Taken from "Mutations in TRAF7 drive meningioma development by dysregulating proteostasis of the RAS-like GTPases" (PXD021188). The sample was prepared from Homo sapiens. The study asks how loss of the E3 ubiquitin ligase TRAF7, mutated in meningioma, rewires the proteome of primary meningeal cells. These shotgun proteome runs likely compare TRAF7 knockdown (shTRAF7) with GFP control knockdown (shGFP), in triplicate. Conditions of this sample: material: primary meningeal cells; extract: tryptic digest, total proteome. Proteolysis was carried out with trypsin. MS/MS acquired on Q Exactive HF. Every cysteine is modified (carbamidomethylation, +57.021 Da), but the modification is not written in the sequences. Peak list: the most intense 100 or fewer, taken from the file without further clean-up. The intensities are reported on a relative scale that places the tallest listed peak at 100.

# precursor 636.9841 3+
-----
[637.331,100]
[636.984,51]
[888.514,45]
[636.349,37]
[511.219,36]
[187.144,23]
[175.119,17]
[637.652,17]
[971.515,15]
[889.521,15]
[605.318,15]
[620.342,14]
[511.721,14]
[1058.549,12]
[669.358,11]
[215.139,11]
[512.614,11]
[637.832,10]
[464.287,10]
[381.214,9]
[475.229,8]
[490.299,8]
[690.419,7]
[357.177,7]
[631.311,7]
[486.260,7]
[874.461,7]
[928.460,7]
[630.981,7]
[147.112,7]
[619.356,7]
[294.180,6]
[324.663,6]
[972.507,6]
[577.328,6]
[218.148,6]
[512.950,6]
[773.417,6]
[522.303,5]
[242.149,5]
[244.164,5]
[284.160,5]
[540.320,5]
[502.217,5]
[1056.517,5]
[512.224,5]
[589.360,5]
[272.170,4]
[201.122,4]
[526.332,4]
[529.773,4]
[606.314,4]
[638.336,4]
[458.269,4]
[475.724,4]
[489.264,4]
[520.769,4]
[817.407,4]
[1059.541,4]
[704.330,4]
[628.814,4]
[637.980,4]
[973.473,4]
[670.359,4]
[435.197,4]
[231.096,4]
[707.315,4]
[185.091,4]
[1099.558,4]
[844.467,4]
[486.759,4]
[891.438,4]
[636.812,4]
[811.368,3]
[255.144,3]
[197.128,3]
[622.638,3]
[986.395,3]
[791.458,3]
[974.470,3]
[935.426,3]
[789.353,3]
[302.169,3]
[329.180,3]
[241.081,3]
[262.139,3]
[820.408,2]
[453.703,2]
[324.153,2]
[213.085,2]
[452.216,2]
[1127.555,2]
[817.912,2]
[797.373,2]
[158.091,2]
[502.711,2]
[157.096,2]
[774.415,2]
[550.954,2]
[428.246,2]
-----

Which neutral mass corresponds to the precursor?
Taking the proton mass 1.00728 off the m/z and then multiplying by 3 gives 1907.930 Da.

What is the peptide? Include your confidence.
EEDGRYRDPTTVTTLR (firm)

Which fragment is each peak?
175.12 [y1]; 490.30 [y4]; 589.36 [y5]; 690.42 [y6]; 791.46 [y7]; 888.51 [y8]; 512.61 [y13^3+]; 550.95 [y14^3+]; 453.70 [b7^2+]; 511.22 [b8^2+]; 811.37 [b14^2+]; 158.09 [y1-17]; 817.41 [y14-17^2+]; 241.08 [b2-18]; 502.22 [b8-18^2+]; 502.71 [b8-17^2+]; 231.10 [a2]; 630.98 [p-18^3+]; 636.98 [p^3+]; 284.16 [int TTV-18]; 302.17 [int TTV]; 435.20 [int YRD]; 511.72 [b8^2+ iso1]; 512.22 [b8^2+ iso2]; 512.95 [y13^3+ iso1]; 631.31 [p-18^3+ iso1]; 817.91 [y14-17^2+ iso1]; 889.52 [y8 iso1]